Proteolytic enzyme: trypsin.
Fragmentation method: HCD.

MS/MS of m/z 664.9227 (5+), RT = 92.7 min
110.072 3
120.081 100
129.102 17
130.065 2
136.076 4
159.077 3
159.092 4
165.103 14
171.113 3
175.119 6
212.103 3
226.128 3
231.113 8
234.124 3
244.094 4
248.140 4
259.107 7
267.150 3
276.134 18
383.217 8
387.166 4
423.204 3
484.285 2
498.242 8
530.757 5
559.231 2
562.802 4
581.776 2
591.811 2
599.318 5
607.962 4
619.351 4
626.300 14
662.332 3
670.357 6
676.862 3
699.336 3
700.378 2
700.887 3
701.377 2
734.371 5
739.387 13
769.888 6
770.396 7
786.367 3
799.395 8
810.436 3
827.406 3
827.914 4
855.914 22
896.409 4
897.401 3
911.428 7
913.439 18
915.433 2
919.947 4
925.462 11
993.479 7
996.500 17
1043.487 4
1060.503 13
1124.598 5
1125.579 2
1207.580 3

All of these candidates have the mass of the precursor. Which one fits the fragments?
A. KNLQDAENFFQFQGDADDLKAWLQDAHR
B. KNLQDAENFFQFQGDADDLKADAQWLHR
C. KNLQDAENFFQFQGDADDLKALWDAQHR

Selected: A, KNLQDAENFFQFQGDADDLKAWLQDAHR.

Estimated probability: 99%
Ions assigned:
ion	m/z
H immonium	110.072
F immonium	120.081
W immonium	159.092
y1	175.119
QD internal	244.094
FQ-CO internal	248.140
FQ internal	276.134
y3	383.217
FFQ internal	423.204
b4	484.285
y4	498.242
b9 2+	530.757
y9 2+	562.802
b5	599.318
y10 2+	619.351
y5	626.300
b6	670.357
y11 2+	676.862
y12 2+	734.371
y6	739.387
y13 2+	769.888
y13 2+ 13C	770.396
b7	799.395
y14 2+	827.406
y14 2+ 13C	827.914
y15 2+	855.914
b8-NH3	896.409
y16-NH3 2+	911.428
b8	913.439
y16 2+	919.947
y7	925.462
y17 2+	993.479
y8	996.500
b9-NH3	1043.487
b9	1060.503
y9	1124.598
b10	1207.580